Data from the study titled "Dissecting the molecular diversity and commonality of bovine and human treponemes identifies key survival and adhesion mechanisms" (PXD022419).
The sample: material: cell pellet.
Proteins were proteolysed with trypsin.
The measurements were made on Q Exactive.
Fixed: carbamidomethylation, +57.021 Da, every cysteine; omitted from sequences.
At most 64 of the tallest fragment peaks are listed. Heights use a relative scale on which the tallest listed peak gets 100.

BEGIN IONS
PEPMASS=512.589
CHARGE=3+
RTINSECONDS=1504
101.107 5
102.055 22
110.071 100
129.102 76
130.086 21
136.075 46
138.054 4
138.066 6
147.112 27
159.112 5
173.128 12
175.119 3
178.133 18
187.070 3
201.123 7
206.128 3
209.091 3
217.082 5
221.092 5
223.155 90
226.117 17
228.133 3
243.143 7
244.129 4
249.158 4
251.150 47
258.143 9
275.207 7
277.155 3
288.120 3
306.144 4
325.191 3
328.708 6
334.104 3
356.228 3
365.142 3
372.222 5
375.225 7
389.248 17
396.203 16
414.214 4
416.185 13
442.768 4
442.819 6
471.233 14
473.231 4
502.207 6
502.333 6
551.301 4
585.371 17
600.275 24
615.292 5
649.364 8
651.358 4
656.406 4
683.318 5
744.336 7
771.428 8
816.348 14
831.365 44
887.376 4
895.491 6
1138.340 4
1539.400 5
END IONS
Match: HIYGETDAM(+15.99)INKK (prob. 0.99)
Chemical formula: C66H106N18O22S | Monoisotopic mass: 1534.7450 Da | Explained intensity: 74% | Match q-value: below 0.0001 | Protein match: Triosephosphate isomerase (tpiA, A0AA87TG34) | Residues: 99-111
Annotation: 101.107 [Imm-K], 102.055 [Imm-E], 110.071 [Imm-H], 129.102 [y1-H2O], 130.086 [y1-NH3], 136.075 [Imm-Y], 147.112 [y1], 187.070 [int. GE], 217.082 [int. TD], 221.092 [int. YG], 223.155 [a2], 228.133 [int. IN], 243.143 [int. NK], 249.158 [int. IY-CO], 251.150 [b2], 275.207 [y2], 277.155 [int. IY], 288.120 [int. GET], 325.191 [y5++], 334.104 [int. DAM(+15.99)], 356.228 [int. INK], 372.222 [y3-NH3], 389.248 [y3], 396.203 [b3-H2O], 414.214 [b3], 471.233 [b4], 502.333 [y4], 585.371 [y5-CH4SO], 600.275 [b5], 649.364 [y5], 656.406 [y6-CH4SO], 683.318 [b6-H2O], 771.428 [y7-CH4SO], 816.348 [b7], 887.376 [b8]